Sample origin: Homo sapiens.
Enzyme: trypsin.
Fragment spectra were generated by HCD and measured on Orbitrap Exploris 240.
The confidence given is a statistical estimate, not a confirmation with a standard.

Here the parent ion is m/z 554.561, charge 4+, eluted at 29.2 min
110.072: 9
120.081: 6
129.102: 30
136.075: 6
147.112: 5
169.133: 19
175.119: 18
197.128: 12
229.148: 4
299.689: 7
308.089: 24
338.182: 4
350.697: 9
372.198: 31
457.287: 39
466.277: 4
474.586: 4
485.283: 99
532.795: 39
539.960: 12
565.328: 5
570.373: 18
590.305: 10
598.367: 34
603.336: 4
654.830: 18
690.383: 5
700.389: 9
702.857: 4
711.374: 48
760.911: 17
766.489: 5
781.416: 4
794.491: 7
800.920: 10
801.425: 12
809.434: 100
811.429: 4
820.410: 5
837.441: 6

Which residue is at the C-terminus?
Residue: arginine (R).

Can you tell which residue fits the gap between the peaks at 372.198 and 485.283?
Gap 113.085: leucine or isoleucine (L/I), residue mass 113.084.

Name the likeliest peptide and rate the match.
RTNIIPVIEDARHPHKYR
Posterior probability: 99%

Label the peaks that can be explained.
| m/z | ion |
|---|---|
| 175.119 | y1+ +R |
| 338.182 | y2+ +Y |
| 466.277 | y3+ +K |
| 603.336 | y4+ +H |
| 700.389 | y5+ +P |
| 350.697 | y5++ |
| 837.441 | y6+ +H |
| 532.795 | y8++ +AR |
| 590.305 | y9++ +D |
| 654.830 | y10++ +E |
| 711.374 | y11++ +I |
| 474.586 | y11+++ |
| 760.911 | y12++ +V |
| 809.434 | y13++ +P |
| 539.960 | y13+++ |
| 372.198 | b3+ +RTN |
| 485.283 | b4+ +I |
| 598.367 | b5+ +I |
| 299.689 | b5++ |
| 794.491 | b7+ +PV |
| 820.410 | y6-NH3+ |
| 702.857 | y11-NH3++ |
| 800.920 | y13-NH3++ |
| 457.287 | a4+ |
| 570.373 | a5+ |
| 766.489 | a7+ |
| 169.133 | int PV-CO |
| 197.128 | int PV |
| 110.072 | imm(H) |
| 136.075 | imm(Y) |
| 801.425 | y13-NH3++ 13C |